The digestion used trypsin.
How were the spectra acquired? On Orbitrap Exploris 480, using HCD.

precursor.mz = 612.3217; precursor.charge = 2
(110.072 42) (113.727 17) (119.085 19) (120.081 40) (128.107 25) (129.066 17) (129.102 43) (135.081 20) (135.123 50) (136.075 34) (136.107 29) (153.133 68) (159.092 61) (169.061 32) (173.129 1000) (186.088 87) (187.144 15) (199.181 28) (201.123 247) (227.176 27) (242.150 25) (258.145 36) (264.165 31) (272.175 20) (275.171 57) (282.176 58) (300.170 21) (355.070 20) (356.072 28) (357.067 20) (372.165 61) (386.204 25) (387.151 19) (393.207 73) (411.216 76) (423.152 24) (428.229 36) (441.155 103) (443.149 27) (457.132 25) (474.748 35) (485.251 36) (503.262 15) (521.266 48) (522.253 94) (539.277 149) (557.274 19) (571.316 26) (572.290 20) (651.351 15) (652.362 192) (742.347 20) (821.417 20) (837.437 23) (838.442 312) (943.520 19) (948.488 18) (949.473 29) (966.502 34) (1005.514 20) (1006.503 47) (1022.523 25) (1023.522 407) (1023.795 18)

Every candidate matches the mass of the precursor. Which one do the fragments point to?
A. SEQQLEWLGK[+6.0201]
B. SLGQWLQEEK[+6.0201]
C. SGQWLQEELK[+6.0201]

SLGQWLQEEK[+6.0201], listed as B. Matched b and y ions: 1 for A, 11 for B and 3 for C.

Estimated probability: 0.99
Assignments: [(135.123, "y1-H2O"), (136.107, "y1-NH3"), (153.133, "y1"), (159.092, "immonium W"), (173.129, "a2"), (186.088, "GQ internal"), (201.123, "b2"), (242.150, "LQ internal"), (258.145, "b3"), (264.165, "y2-H2O"), (272.175, "WL-CO internal"), (282.176, "y2"), (300.170, "WL internal"), (372.165, "GQW internal"), (386.204, "b4"), (387.151, "QEE internal"), (393.207, "y3-H2O"), (411.216, "y3"), (428.229, "QWL internal"), (474.748, "y7-H2O^2"), (485.251, "LGQW internal"), (503.262, "y8-H2O^2"), (521.266, "y4-H2O"), (522.253, "y4-NH3"), (539.277, "y4"), (557.274, "WLQE internal"), (652.362, "y5"), (821.417, "y6-NH3"), (838.442, "y6"), (948.488, "y7-H2O"), (949.473, "y7-NH3"), (966.502, "y7"), (1005.514, "y8-H2O"), (1006.503, "y8-NH3"), (1023.522, "y8")]